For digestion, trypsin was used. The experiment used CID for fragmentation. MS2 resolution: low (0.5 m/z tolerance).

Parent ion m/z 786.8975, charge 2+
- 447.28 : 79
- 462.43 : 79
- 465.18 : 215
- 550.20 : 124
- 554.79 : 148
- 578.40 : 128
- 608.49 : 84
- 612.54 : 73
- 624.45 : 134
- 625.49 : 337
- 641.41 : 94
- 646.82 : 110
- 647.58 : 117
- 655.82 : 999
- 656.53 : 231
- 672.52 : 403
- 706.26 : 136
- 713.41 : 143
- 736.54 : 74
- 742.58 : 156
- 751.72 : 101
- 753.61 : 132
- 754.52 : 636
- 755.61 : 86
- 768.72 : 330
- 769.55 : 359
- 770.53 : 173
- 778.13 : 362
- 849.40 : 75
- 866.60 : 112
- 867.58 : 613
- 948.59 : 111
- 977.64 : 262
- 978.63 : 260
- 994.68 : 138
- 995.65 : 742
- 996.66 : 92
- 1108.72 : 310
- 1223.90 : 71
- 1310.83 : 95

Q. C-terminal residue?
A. K, that is, lysine.

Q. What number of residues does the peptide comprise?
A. Peptide length = 13 residues.

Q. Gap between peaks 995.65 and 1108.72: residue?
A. Between the peaks lies a gap of 113.07, matching leucine or isoleucine (L/I), for which the residue mass is 113.08.

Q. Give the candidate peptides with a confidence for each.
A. FDSDIQLEYNGK(+8)K(+8) (prob. 99%)

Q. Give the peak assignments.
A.
ion	m/z
y4	462.43
y5	625.49
y6	754.52
y7	867.58
y8	995.65
y9	1108.72
y10	1223.90
y10++	612.54
y11	1310.83
y11++	655.82
y12++	713.41
b4	465.18
b5	578.40
b6	706.26
b8	948.59
y5-NH3	608.49
y6-H2O	736.54
y8-H2O	977.64
b4-H2O	447.28
parent-H2O++	778.13
y6 isotope	755.61
y8 isotope	996.66

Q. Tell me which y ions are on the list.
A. y4, y5, y6, y7, y8, y9, y10, y11 and y12.

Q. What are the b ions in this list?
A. b4, b5, b6 and b8.

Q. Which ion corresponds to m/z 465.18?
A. m/z 465.18 corresponds to b4, i.e. the first 4 residues (FDSD), charge 1+.

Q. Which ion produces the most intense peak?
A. m/z 655.82 is assigned as y11++, that is, the last 11 residues (SDIQLEYNGKK), charge 2+.